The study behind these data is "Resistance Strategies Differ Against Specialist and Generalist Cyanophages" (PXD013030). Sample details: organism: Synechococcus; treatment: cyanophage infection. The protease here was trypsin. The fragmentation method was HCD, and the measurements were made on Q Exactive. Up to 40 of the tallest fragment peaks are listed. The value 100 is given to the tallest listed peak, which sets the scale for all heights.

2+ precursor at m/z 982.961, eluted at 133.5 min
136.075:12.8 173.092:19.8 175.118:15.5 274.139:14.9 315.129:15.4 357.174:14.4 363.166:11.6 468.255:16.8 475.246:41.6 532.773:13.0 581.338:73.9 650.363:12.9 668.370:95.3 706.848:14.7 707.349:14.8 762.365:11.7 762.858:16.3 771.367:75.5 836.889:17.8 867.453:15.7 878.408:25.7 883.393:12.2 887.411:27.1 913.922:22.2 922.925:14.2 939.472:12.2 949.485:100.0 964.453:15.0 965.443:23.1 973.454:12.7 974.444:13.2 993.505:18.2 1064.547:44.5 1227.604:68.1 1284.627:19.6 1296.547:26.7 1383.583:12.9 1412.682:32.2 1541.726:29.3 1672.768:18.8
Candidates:
1. RPDVISPGGNAYGEEMTAT 90%
Calculated mass: 1963.8946 Da
Explained intensity: 41%
Bonds covered: 7 of 18
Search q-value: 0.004
Precursor neutral mass: 1963.907 Da
Marked peaks: {"b4": 468.26, "b5": 581.34, "b6": 668.37, "b10": 993.51, "b11": 1064.55, "b11 2+": 532.77, "b12": 1227.60, "b13": 1284.63, "y2-H2O": 173.09, "y3-H2O": 274.14, "b6-H2O": 650.36, "b15-H2O 2+": 762.86, "prec-NH3 2+": 974.44, "Y immonium": 136.08}